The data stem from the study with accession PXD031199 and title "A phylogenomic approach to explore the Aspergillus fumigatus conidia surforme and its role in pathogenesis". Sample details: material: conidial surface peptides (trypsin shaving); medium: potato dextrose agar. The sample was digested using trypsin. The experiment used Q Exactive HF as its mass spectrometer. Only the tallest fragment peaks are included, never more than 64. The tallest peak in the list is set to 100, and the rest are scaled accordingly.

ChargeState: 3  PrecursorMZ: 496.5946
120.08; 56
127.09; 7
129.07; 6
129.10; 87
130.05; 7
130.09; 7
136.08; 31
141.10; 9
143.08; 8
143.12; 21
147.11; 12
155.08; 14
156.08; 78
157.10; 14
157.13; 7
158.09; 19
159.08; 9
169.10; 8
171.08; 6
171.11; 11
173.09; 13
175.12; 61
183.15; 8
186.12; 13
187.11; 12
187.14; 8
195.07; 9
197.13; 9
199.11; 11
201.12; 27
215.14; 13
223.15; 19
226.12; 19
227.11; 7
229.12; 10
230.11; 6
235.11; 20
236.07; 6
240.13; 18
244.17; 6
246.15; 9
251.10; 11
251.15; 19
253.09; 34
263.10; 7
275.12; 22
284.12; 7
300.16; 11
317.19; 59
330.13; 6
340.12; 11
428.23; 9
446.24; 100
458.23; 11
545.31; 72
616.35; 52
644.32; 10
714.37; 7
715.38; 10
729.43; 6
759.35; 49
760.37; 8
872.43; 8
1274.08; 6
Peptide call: ATEKDVDIAVEAAR (prob. 0.99)
Modified residues: none
Error: -0.5 ppm
Explained intensity: 41%
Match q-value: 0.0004
Termini: one end was not made by the enzyme
Order not fixed by the main ion series: A1-T2, E3-V6
Ion assignments:
m/z 175.12: y1
m/z 246.15: y2
m/z 317.19: y3
m/z 446.24: y4
m/z 545.31: y5
m/z 616.35: y6
m/z 729.43: y7
m/z 173.09: b2
m/z 644.32: b6
m/z 759.35: b7
m/z 872.43: b8
m/z 158.09: y1-NH3
m/z 428.23: y4-H2O
m/z 300.16: y6-NH3^2
m/z 155.08: b2-H2O
m/z 284.12: b3-H2O
m/z 330.13: int DVD
m/z 458.23: int KDVD